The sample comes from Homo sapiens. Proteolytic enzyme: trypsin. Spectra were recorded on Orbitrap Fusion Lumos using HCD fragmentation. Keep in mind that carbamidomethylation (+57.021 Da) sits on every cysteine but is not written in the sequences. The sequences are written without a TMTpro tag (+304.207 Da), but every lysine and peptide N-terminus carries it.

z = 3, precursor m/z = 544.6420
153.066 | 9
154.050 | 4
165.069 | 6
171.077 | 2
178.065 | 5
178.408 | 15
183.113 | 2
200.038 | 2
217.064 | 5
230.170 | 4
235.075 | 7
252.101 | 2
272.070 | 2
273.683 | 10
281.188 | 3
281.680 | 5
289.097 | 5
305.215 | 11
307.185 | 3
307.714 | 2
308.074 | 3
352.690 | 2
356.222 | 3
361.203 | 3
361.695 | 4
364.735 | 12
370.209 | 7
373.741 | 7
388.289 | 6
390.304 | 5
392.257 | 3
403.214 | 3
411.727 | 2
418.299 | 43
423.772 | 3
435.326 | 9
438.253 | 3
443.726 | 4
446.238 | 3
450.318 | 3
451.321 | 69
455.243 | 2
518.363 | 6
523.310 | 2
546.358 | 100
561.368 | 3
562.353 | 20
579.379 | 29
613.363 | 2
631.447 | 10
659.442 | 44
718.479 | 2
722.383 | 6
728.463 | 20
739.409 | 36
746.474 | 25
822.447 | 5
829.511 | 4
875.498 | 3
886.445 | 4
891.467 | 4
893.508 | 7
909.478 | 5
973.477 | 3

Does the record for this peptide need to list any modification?
Yes, report oxidation on M5.

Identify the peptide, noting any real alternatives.
LQISM(+15.99)CQK
Confidence: firm, 99%

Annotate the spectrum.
{"217.064": "int SM(+15.99)-H2O", "235.075": "int SM(+15.99)", "281.680": "y2-NH3++", "289.097": "int CQ", "305.215": "cleaved tag", "308.074": "int M(+15.99)C", "361.695": "y3-NH3++", "370.209": "y3++", "390.304": "a1", "411.727": "y4-CH4SO++", "418.299": "b1", "443.726": "y4++", "451.321": "y1", "518.363": "a2", "523.310": "p-CH4SO+++", "546.358": "b2", "561.368": "y2-H2O", "562.353": "y2-NH3", "579.379": "y2", "631.447": "a3", "659.442": "b3", "718.479": "a4", "722.383": "y3-NH3", "728.463": "b4-H2O", "739.409": "y3", "746.474": "b4", "822.447": "y4-CH4SO", "829.511": "b5-CH4SO", "875.498": "b5-H2O", "886.445": "y4", "893.508": "b5", "909.478": "y5-CH4SO", "973.477": "y5"}